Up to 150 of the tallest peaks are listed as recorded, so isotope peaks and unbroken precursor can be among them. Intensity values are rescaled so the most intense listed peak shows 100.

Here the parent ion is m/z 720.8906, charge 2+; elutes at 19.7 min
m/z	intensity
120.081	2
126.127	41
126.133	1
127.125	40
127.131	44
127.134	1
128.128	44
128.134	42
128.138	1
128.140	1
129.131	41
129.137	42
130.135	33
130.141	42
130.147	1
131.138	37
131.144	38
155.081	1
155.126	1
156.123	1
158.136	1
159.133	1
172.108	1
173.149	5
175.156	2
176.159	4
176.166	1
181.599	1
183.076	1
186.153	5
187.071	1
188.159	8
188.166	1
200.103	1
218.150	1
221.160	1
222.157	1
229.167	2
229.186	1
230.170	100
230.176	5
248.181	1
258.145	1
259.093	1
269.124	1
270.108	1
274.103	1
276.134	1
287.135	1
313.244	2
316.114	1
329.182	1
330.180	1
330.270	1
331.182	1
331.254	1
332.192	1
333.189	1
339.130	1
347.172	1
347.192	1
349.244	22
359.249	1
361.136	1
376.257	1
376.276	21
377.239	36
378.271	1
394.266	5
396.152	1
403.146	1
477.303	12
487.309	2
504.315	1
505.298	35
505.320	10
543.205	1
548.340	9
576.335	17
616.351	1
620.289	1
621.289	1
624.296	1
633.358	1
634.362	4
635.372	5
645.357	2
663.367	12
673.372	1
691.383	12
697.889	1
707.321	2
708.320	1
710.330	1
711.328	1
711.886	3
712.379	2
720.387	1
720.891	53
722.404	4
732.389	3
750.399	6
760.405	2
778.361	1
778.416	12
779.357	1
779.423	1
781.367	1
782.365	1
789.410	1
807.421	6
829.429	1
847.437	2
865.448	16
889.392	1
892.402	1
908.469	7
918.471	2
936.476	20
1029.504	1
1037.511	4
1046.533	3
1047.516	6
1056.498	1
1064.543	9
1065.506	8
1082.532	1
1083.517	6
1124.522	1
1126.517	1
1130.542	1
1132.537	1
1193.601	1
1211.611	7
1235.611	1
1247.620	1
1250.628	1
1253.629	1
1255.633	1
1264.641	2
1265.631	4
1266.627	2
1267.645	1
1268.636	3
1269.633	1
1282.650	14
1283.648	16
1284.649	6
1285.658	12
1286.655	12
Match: [TMT6plex]-FQASSGEEK[TMT6plex]
Confidence: 99%
Modified residues: a TMT 6/10/11-plex tag on the N-terminus and a TMT 6/10/11-plex tag on K9
Chemical formula: C57[13C]8H103N13[15N]2O21
Error: +0.3 ppm
Bond coverage: 8 of 8
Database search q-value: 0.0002
Source protein: Pleckstrin homology domain containing O2 (Plekho2, D3Z9K4)
Position in protein: 99-107
Organism: Rattus norvegicus
Measured neutral mass: 1439.767 Da
Order not shown by the fragments: none
Labelled peaks:
376.28: y1
505.32: y2
634.36: y3
691.38: y4
778.42: y5
865.45: y6
1064.54: y8
377.24: b1
505.30: b2
576.34: b3
663.37: b4
750.40: b5
807.42: b6
1065.51: b8
359.25: y1-NH3
487.31: y2-H2O
616.35: y3-H2O
673.37: y4-H2O
760.41: y5-H2O
847.44: y6-H2O
918.47: y7-H2O
1046.53: y8-H2O
1047.52: y8-NH3
645.36: b4-H2O
732.39: b5-H2O
789.41: b6-H2O
349.24: a1
477.30: a2
548.34: a3
635.37: a4
722.40: a5
779.42: a6
1037.51: a8
711.89: p-H2O 2+
712.38: p-NH3 2+
720.89: p 2+
172.11: int(QA-CO)
187.07: int(GE)
200.10: int(QA)
259.09: int(EE)
269.12: int(QAS-H2O)
274.10: int(SGE)
287.14: int(QAS)
316.11: int(GEE)
361.14: int(SSGE)
403.15: int(SGEE)
120.08: imm F
230.17: tag ion
126.13: reporter ion
126.13: reporter ion
127.13: reporter ion
127.13: reporter ion
127.13: reporter ion
128.13: reporter ion
128.13: reporter ion
128.14: reporter ion
128.14: reporter ion
129.13: reporter ion
129.14: reporter ion
130.14: reporter ion
130.14: reporter ion
130.15: reporter ion
131.14: reporter ion
131.14: reporter ion

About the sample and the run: Species: Rattus norvegicus. Sample conditions: material: whole brain. Protease used: trypsin. Fragment spectra were generated by HCD and measured on Orbitrap Fusion.